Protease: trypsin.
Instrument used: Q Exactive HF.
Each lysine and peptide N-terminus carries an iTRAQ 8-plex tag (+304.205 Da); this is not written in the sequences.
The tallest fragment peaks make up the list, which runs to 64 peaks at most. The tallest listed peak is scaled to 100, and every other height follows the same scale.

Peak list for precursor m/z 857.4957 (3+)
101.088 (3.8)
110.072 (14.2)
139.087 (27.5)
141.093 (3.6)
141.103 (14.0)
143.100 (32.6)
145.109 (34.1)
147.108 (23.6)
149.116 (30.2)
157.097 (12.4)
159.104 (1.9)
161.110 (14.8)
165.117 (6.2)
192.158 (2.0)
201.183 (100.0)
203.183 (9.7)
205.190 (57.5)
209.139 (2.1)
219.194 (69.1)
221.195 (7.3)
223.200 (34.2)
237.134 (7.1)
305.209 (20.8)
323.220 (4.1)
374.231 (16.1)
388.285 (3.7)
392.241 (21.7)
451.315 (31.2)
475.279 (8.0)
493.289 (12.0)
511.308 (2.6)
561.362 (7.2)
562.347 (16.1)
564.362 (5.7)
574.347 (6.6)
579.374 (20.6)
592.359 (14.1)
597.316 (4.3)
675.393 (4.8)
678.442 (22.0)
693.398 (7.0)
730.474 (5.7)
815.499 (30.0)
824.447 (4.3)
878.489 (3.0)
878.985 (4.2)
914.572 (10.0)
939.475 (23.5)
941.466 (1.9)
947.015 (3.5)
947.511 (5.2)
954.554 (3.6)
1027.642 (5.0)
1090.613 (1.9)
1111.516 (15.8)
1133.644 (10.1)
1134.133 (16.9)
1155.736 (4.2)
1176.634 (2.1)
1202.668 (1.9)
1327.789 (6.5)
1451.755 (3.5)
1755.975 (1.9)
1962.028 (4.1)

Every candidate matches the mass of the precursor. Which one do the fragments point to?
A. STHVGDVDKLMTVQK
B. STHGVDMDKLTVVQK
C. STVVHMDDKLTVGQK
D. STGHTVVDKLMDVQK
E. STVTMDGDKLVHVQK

E, which is STVTMDGDKLVHVQK.

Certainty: 0.99
Peak annotations: y1 at 451.315, y4 at 815.499, b6 at 939.475, y3 at 678.442, b1 at 392.241, intact tag at 305.209, y2 at 579.374, y2-NH3 at 562.347, b8 at 1111.516, imm(H) at 110.072, b3 at 592.359, b2 at 493.289, y5 at 914.572, b2-H2O at 475.279, y2-H2O at 561.362, b4 at 693.398, b3-H2O at 574.347, a3 at 564.362, y7²⁺ at 730.474, b12²⁺+i at 947.511, y6 at 1027.642, b4-H2O at 675.393, b5 at 824.447, b11²⁺+i at 878.985, b12²⁺ at 947.015, b11²⁺ at 878.489, b11 at 1755.975